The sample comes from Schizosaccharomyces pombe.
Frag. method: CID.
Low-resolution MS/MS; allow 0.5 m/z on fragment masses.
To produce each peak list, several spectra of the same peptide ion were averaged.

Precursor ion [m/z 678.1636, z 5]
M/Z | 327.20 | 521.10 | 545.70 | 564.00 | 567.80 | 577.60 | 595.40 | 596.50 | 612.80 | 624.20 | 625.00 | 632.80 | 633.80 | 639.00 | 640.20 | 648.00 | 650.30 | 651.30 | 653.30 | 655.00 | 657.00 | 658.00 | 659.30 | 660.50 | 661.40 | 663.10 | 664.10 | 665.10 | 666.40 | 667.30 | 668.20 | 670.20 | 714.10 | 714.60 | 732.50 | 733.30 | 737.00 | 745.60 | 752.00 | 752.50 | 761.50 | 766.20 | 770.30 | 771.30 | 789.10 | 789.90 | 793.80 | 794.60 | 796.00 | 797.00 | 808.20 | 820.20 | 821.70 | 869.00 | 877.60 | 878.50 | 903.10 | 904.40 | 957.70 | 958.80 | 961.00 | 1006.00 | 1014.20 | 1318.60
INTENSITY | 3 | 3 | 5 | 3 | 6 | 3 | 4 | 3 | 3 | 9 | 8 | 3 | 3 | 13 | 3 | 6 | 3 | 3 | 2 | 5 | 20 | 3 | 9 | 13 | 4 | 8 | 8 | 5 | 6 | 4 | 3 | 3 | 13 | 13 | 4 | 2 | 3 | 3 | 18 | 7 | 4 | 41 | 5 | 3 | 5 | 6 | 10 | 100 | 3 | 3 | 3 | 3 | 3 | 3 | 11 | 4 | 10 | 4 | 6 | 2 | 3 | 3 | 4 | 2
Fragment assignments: 877.60 -> y16++, 957.70 -> y17++ +C[Carbamidomethyl], 639.00 -> y17+++, 1014.20 -> y18++ +I, 714.10 -> y19+++ +I, 752.00 -> y20+++ +L, 794.60 -> y21+++ +Q, 327.20 -> b3+ +NVL, 624.20 -> b11++
Proposed sequence: NVLPKPEDIQLIIC[Carbamidomethyl]DVDGTLLGPDHKPHPR, good, 90%
Theoretical neutral mass: 3385.7816 Da
Share of listed intensity explained: 37%
Protein match: Uncharacterized hydrolase C215.10 (SPBC215.10, O94314)
Taxon: Schizosaccharomyces pombe